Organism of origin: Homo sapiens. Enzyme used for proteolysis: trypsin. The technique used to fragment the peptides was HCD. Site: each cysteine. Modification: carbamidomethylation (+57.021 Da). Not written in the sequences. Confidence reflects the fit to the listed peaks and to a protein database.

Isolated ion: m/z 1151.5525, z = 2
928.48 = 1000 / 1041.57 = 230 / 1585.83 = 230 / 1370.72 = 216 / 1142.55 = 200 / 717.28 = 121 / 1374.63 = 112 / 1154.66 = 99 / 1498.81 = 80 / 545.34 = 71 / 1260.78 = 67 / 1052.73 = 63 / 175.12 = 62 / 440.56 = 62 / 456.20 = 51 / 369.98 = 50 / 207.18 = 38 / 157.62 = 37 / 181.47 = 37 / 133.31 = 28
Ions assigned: 175.12 is y1+ | 456.20 is b5-H2O+ | 545.34 is y4+ | 717.28 is b7+ | 928.48 is y8+ | 1041.57 is y9+ | 1142.55 is precursor-H2O++ | 1154.66 is y10+ | 1370.72 is y12+ | 1374.63 is b14+ | 1498.81 is y14+ | 1585.83 is y15+
ID: SPSMAQDSGASELLPNGDLEKR
Probability correct: 90%
Mods: none
Calculated monoisotopic mass: 2301.0907 Da
Mass error: -0.1 ppm
Share of listed intensity explained: 87%
Backbone bonds with an ion: 8 of 21
Precursor neutral mass: 2301.090 Da
Residues whose order the peaks leave open: S1-D7, G9-A10, S11-E12, P15-D18, L19-K21